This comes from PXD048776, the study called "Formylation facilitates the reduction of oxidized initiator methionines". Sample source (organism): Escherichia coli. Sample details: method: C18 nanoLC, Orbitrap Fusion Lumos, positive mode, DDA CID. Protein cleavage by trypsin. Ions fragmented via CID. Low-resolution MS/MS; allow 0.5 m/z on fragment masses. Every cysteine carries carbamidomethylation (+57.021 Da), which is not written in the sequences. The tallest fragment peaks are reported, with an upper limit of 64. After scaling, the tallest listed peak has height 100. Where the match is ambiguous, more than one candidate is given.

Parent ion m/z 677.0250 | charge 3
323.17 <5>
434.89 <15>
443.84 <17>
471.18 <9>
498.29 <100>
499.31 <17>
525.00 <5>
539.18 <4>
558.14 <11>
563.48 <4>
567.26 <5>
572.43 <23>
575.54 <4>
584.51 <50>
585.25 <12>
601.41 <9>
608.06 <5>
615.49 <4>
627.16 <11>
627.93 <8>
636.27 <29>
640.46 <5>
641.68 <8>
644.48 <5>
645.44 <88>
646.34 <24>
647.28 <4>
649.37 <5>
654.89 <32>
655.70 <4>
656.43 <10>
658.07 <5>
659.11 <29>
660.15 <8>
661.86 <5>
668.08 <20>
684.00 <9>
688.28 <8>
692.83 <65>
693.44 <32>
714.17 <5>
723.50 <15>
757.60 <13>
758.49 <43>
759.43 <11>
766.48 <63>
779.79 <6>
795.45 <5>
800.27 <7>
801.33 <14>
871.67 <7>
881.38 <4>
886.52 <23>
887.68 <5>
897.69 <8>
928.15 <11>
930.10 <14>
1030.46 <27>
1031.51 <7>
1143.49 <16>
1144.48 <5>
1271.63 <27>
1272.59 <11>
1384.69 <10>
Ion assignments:
- y4, 498.29
- y5, 645.44
- y5²⁺, 323.17
- y6, 758.49
- y7, 886.52
- y7²⁺, 443.84
- y9²⁺, 558.14
- y10²⁺, 615.49
- y12²⁺, 723.50
- y13²⁺, 779.79
- y16²⁺, 930.10
- b5, 471.18
- b6, 584.51
- b8, 800.27
- b10, 1030.46
- b11, 1143.49
- b11²⁺, 572.43
- b12, 1271.63
- b12²⁺, 636.27
- b13, 1384.69
- b13²⁺, 692.83
- b14²⁺, 766.48
- b16²⁺, 871.67
- b17²⁺, 928.15
- b6-NH3, 567.26
- b11-H2O²⁺, 563.48
- b13-H2O²⁺, 684.00
- b14-H2O²⁺, 757.60
- y4+i, 499.31
- y5+i, 646.34
- y6+i, 759.43
- y7+i, 887.68
- b10+i, 1031.51
- b11+i, 1144.48
- b12+i, 1272.59
Best hit: AVNGELSEDDIQLFPLLR
Chance of being right: 99%
Could also be: none
Modifications: none; Formula: C90H145N23O30; Mass error: +0.2 ppm; Share of listed intensity explained: 73%; Bond coverage: 12 of 17; Taxon: Escherichia coli; Measured neutral mass: 2028.053 Da; Stretches of unproven order: A1-V2, N3-E5, S7-E8, P15-L16